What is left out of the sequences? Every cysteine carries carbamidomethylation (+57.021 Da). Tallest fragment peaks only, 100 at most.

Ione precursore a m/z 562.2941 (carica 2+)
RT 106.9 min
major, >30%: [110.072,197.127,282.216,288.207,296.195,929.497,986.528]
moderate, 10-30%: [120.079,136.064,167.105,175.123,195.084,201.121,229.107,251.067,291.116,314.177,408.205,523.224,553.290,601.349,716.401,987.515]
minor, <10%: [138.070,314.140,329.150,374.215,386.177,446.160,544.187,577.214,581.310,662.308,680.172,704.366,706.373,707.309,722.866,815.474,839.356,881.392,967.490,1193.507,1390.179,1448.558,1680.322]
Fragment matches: 175.123 [y1 +R], 288.207 [y2 +L], 716.401 [y6], 815.474 [y7 +V], 929.497 [y8 +N], 986.528 [y9 +G], 408.205 [b4], 523.224 [b5 +D], 291.116 [b3-H2O], 553.290 [parent-H2O(2+)], 314.177 [internal IAE], 329.150 [internal NVD], 110.072 [immonium H]
Proposed peptide: HGNVDIAELR (99%)
Modified residues: none | Formula: C47H78N16O16 | Calculated mass: 1122.5782 Da | Precursor error: -4.0 ppm | Share of listed intensity explained: 42% | Bonds covered: 7 of 9 | Precursor neutral mass: 1122.574 Da | Residues whose order the peaks leave open: I6-E8

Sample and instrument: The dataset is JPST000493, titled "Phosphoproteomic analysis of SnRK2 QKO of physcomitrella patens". The sample: organism: Physcomitrella patens. The proteins underwent trypsin digestion. Instrument = TripleTOF 5600.